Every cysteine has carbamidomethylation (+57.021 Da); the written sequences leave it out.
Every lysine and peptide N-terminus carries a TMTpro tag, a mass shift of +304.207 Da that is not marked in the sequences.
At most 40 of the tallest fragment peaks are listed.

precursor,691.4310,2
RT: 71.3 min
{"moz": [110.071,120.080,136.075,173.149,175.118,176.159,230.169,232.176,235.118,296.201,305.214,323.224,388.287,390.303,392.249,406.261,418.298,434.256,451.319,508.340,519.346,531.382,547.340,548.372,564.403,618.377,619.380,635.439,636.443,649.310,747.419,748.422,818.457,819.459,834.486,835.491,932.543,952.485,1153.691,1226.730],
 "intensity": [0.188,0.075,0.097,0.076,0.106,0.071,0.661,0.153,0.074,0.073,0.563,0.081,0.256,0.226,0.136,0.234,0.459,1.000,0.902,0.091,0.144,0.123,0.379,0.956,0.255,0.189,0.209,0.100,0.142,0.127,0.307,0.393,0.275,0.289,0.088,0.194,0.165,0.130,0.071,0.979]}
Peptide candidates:
1. EIAEAIK: almost certain
PTMs: only the fixed ones
Chemical formula: C50[13C]14H110N10[15N]4O18
Theoretical neutral mass: 1380.8474 Da
Error: +0.1 ppm
Backbone bonds with an ion: 6 of 6
Species: Mus musculus
Neutral mass: 1380.847 Da
Peak identities: {"whole tag": 305.214, "a1": 406.261, "b1": 434.256, "y1": 451.319, "a2": 519.346, "b2": 547.340, "y2": 564.403, "b3": 618.377, "y3": 635.439, "b4": 747.419, "b5": 818.457, "b5 isotope": 819.459}

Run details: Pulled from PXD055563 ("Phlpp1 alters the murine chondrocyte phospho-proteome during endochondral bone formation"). Material from Mus musculus was analysed. The sample: material: chondrocytes; extract: total protein (unenriched); fraction: 01. Digested with trypsin. Acquisition was done on Orbitrap Fusion Lumos.